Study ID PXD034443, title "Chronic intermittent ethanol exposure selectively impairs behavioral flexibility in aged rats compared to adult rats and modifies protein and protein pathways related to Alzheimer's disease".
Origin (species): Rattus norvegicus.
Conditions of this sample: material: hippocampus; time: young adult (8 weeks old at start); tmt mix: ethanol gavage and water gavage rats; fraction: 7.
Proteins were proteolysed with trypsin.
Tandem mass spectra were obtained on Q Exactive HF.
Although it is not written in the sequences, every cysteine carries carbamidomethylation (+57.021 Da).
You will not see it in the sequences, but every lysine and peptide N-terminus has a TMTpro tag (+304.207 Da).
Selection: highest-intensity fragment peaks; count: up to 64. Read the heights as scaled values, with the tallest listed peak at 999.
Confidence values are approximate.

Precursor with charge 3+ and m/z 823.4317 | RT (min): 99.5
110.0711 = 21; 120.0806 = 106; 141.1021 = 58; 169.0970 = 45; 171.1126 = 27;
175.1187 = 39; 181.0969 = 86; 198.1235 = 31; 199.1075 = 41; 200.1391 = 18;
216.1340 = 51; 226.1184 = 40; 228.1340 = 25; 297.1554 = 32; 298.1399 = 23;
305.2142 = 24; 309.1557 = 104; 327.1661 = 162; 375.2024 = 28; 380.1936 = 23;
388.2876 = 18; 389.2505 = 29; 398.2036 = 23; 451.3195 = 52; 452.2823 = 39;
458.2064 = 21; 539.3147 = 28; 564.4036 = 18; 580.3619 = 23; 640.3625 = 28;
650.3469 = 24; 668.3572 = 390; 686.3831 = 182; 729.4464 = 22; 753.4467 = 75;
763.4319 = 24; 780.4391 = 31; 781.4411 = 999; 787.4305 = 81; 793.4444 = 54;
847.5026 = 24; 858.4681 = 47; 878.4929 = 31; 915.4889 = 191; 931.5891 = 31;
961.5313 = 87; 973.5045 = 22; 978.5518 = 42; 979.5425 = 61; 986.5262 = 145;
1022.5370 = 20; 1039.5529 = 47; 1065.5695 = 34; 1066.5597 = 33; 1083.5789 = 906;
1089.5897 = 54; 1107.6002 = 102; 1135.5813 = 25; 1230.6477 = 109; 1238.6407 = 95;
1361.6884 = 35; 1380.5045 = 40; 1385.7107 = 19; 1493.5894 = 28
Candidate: FSELPTQMFPAGATPAEITR [0.99]
Mods: only the fixed ones
Mass error: -0.4 ppm
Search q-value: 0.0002
Source protein: Protein AAR2 homolog (Aar2, A0A0G2K0P7)
Residues: 244-263
Stretches of unproven order: P15-E17, I18-T19
Marked peaks: 175.1187 [y1], 389.2505 [y3], 686.3831 [y6], 787.4305 [y7], 858.4681 [y8], 915.4889 [y9], 986.5262 [y10], 1083.5789 [y11], 1230.6477 [y12], 1361.6884 [y13], 452.2823 [b1], 539.3147 [b2], 668.3572 [b3], 781.4411 [b4], 878.4929 [b5], 979.5425 [b6], 1107.6002 [b7], 1238.6407 [b8], 1385.7107 [b9], 1065.5695 [y11-H2O], 1066.5597 [y11-NH3], 650.3469 [b3-H2O], 763.4319 [b4-H2O], 961.5313 [b6-H2O], 1089.5897 [b7-H2O], 640.3625 [a3], 753.4467 [a4], 141.1021 [internal PA-CO], 169.0970 [internal PA], 171.1126 [internal PT-CO], 181.0969 [internal PT-H2O], 199.1075 [internal PT], 226.1184 [internal PAG], 297.1554 [internal PAGA], 298.1399 [internal PAE], 309.1557 [internal PTQ-H2O], 327.1661 [internal PTQ], 398.2036 [internal PAGAT], 458.2064 [internal PTQM], 120.0806 [imm F], 305.2142 [tag ion]